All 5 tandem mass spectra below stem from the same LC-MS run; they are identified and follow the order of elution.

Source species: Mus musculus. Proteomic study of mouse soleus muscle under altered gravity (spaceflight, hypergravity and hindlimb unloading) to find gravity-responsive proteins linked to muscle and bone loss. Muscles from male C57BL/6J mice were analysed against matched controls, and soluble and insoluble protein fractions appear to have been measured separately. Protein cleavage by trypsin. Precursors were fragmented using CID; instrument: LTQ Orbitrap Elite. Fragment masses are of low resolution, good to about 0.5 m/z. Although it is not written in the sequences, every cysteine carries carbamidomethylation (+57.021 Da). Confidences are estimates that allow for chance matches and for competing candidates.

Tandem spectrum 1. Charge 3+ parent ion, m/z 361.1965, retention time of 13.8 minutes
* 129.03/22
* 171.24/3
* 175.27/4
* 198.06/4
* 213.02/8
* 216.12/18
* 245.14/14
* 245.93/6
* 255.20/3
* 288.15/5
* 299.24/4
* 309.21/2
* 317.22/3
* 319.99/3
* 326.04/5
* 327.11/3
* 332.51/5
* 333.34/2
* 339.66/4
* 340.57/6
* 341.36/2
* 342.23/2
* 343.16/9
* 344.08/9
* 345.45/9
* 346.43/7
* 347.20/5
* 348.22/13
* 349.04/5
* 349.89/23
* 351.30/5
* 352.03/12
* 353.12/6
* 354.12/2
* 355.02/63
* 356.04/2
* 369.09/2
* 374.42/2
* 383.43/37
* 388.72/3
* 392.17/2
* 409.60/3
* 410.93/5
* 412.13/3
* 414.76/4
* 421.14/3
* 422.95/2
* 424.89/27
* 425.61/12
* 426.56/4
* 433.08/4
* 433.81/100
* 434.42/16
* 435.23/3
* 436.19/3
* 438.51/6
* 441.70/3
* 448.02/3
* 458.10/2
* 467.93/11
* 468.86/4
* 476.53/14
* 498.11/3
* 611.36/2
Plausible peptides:
1) SKTGPGEHLR, 99%
Residues whose order the peaks leave open: S1-K2, G6-E7, L9-R10
Ions assigned: y(8)++ at 433.81, y(6)++ at 355.02, y(7)++ at 383.43, b(2) at 216.12, y(3)++ at 213.02, y(2) at 288.15, b(3) at 317.22, y(5) at 611.36

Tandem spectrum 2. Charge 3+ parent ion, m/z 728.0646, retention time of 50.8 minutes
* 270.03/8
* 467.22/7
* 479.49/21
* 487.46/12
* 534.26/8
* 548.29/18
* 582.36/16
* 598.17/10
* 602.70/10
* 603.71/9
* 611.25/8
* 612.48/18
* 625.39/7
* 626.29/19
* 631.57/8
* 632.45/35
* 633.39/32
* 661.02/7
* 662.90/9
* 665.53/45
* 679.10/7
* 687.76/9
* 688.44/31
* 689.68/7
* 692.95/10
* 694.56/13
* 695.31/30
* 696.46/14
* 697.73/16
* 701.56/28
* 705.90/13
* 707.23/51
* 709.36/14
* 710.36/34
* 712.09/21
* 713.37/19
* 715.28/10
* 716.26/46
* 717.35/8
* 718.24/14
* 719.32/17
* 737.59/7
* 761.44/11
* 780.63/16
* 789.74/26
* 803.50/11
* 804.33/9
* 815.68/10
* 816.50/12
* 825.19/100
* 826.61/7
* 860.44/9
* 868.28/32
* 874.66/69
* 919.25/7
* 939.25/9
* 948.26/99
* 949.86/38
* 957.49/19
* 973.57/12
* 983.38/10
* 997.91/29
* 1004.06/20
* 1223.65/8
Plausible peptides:
1) TSVFVAEPKESFVKGTIQSK, 99%
Residues whose order the peaks leave open: E7-K9, S11-F12, K14-K20
Ions assigned: y(15)++ at 825.19, y(17)++ at 948.26, y(16)++ at 874.66, y(18)+++ at 665.53, y(17)+++ at 632.45, y(18)++ at 997.91, y(14)++ at 789.74, y(10)++ at 548.29, y(11)++ at 612.48, y(19)+++ at 694.56, y(7) at 761.44, y(8) at 860.44, y(11) at 1223.65, b(3)-H2O at 270.03, b(5) at 534.26

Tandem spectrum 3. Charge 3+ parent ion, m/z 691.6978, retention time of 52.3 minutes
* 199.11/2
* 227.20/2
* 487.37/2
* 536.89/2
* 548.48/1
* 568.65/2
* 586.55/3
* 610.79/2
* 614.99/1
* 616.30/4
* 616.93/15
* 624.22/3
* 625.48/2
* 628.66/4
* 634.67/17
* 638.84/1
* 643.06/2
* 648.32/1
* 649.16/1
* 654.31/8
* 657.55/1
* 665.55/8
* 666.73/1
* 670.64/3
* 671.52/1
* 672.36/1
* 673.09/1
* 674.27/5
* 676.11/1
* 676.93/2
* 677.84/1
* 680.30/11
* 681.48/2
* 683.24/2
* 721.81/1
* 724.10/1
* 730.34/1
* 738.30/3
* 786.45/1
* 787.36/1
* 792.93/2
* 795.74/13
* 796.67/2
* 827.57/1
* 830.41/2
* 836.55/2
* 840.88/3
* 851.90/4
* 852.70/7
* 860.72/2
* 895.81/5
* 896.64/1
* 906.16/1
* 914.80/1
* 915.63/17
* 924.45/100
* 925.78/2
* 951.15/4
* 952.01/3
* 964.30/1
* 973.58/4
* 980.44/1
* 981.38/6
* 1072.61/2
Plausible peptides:
1) LLGSIDIDHTQYKFGHTK, 99%
Residues whose order the peaks leave open: G3-S4, D6-K18
Ions assigned: y(16)++ at 924.45, y(13)++ at 795.74, y(17)+++ at 654.31, y(14)++ at 851.90, a(2) at 199.11, b(2) at 227.20

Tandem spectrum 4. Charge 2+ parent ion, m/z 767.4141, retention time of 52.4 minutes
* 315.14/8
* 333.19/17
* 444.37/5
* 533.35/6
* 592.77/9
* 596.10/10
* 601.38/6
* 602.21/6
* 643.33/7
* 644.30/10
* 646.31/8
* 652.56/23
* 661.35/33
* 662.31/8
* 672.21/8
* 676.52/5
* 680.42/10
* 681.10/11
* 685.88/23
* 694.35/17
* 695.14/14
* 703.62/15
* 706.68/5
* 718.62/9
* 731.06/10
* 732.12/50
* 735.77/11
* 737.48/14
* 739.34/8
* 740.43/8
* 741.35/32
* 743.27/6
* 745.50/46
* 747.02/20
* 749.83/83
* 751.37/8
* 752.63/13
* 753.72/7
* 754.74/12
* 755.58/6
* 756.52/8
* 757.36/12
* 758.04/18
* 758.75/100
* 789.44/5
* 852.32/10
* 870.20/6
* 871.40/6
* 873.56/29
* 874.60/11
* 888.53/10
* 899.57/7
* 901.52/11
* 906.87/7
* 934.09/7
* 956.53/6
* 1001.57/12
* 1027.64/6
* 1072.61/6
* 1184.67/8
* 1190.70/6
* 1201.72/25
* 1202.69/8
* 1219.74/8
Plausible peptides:
1) QRNFDKVLAEWK, 99%
Residues whose order the peaks leave open: R2-D5, W11-K12
Ions assigned: precursor-H2O++ at 758.75, y(6) at 745.50, b(5) at 661.35, y(7) at 873.56, b(10) at 1201.72, y(2) at 333.19, b(11)++ or y(11)-H2O++ at 694.35, y(11)++ at 703.62, b(8) at 1001.57, y(7) isotope at 874.60, b(5)-NH3 at 644.30, b(7) at 888.53, y(2)-H2O at 315.14, b(5) isotope at 662.31, b(10)-NH3 at 1184.67, b(10) isotope at 1202.69, y(5) at 646.31, b(5)-H2O at 643.33, b(9) at 1072.61, b(7)-NH3 at 871.40, b(10)++ at 601.38, y(4) at 533.35, b(6) at 789.44, y(3)-H2O at 444.37

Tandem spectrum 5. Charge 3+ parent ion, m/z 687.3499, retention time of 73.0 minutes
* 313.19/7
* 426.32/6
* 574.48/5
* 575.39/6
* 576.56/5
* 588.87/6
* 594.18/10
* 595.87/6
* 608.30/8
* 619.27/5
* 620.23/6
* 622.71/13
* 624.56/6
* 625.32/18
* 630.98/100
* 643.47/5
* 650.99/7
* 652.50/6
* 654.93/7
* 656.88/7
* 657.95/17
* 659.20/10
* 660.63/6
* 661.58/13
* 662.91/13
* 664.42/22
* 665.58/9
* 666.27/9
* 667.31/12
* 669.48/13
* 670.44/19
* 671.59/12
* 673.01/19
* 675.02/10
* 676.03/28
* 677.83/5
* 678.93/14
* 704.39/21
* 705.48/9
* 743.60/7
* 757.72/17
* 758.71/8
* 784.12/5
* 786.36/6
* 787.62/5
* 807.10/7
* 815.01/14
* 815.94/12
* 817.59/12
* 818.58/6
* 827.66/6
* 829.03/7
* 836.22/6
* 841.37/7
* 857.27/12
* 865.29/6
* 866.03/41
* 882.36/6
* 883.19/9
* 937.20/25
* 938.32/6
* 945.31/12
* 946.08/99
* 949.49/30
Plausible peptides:
1) AVCTDGKLFNHLETIWR, 99%
Residues whose order the peaks leave open: A1-V2, C3-T4, G6-L8, F9-H11, T14-R17
Ions assigned: y(15)+++ at 630.98, y(5) at 704.39, y(12)++ at 757.72, y(13)++ at 815.01, b(12)++ at 678.93, b(11)++ at 622.71, y(6) at 817.59, y(5) isotope at 705.48, y(9)++ at 608.30, b(13)++ at 743.60, b(3)-H2O at 313.19, y(4) at 575.39, y(6) isotope at 818.58